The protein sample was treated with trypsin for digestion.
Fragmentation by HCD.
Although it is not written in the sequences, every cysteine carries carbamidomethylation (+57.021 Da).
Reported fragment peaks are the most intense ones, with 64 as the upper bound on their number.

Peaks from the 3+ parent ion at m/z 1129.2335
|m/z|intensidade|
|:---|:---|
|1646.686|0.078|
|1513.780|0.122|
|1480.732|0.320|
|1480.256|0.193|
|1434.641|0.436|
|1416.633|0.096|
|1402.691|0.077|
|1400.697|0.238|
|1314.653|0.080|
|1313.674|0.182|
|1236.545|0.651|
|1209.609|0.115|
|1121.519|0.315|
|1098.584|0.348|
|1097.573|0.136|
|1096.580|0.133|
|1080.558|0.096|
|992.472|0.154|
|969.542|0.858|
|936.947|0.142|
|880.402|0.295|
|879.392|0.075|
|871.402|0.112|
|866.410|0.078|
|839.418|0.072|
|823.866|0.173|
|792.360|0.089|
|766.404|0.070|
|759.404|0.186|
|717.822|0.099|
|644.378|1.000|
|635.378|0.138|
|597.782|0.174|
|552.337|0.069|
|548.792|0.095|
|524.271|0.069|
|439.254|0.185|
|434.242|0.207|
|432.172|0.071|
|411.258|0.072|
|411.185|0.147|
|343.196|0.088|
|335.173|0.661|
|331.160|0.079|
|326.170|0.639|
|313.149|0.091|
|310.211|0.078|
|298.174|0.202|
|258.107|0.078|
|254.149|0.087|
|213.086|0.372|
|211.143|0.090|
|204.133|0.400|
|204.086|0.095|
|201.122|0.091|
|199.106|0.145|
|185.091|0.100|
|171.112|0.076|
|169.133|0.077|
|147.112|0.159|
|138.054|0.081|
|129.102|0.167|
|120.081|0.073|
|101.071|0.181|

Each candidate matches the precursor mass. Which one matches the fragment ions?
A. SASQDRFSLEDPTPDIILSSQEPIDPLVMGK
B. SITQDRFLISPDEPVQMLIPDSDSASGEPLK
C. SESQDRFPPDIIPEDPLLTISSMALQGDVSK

Answer: A (SASQDRFSLEDPTPDIILSSQEPIDPLVMGK). Count the b and y ions that match: 21 for A, 2 for B and 2 for C.

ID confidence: 99%
Labelled peaks: {"Imm-Q": 101.071, "Imm-F": 120.081, "y1-H2O": 129.102, "y1": 147.112, "PT-CO internal": 171.112, "DP-CO internal": 185.091, "PT internal": 199.106, "SL internal": 201.122, "y2": 204.133, "PI internal": 211.143, "DP internal": 213.086, "QE internal": 258.107, "PLV internal": 310.211, "PDI internal": 326.170, "y3": 335.173, "DPTP internal": 411.185, "SSQE internal": 432.172, "y4": 434.242, "PDII internal": 439.254, "PTPDI internal": 524.271, "PDIIL internal": 552.337, "PIDPLV internal": 635.378, "y6": 644.378, "b13(2+)": 717.822, "y7": 759.404, "b7": 792.360, "b15(2+)": 823.866, "b16-H2O(2+)": 871.402, "b8": 879.392, "b16(2+)": 880.402, "b17(2+)": 936.947, "y9": 969.542, "b9": 992.472, "y10": 1098.584, "b10": 1121.519, "y11-NH3": 1209.609, "b11": 1236.545, "y12": 1313.674, "y13": 1400.697, "b13-H2O": 1416.633, "b13": 1434.641, "y14": 1513.780}